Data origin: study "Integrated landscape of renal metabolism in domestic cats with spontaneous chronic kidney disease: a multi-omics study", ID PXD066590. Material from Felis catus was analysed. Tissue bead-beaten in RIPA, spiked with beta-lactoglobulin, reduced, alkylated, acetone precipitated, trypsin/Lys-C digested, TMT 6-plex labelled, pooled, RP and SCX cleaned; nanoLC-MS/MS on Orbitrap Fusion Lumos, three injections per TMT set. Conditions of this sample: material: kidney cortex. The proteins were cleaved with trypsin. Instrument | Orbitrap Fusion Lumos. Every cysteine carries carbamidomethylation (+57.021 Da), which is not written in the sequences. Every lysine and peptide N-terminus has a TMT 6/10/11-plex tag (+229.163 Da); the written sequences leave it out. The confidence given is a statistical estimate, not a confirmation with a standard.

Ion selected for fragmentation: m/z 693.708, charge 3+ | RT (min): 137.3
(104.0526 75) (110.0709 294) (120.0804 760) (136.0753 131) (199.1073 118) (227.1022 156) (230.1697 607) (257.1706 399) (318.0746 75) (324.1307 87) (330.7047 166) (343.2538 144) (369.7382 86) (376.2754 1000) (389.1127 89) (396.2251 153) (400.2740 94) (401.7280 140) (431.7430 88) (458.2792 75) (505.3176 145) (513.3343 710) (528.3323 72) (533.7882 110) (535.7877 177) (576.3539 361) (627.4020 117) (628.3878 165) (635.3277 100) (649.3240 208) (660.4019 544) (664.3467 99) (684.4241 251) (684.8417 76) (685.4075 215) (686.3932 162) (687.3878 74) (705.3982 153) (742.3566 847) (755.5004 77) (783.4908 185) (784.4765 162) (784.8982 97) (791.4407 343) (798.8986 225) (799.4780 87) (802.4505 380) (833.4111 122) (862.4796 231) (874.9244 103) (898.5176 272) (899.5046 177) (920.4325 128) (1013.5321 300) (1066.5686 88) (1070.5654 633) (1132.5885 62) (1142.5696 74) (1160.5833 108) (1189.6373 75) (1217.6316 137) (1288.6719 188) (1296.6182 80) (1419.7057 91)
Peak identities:
- 376.2754: y1
- 513.3343: y2
- 257.1706: y2++
- 660.4019: y3
- 330.7047: y3++
- 791.4407: y4
- 396.2251: y4++
- 862.4796: y5
- 431.7430: y5++
- 1066.5686: y7
- 533.7882: y7++
- 1296.6182: y9
- 343.2538: b1
- 400.2740: b2
- 627.4020: b4
- 684.4241: b5
- 783.4908: b6
- 898.5176: b7
- 1070.5654: b9
- 1217.6316: b10
- 1288.6719: b11
- 1419.7057: b12
- 755.5004: a6
- 1189.6373: a10
- 104.0526: Imm-M
- 110.0709: Imm-H
- 120.0804: Imm-F
- 230.1697: cleaved tag
Leading candidate: LGLNGVDN[+0.9840]GFAMFHK (0.75); alternatively LGLN[+0.9840]GVDNGFAMFHK (0.20)
Too few site-determining ions to place the modification firmly.
Protein's organism: Felis catus | Neutral mass: 2078.102 Da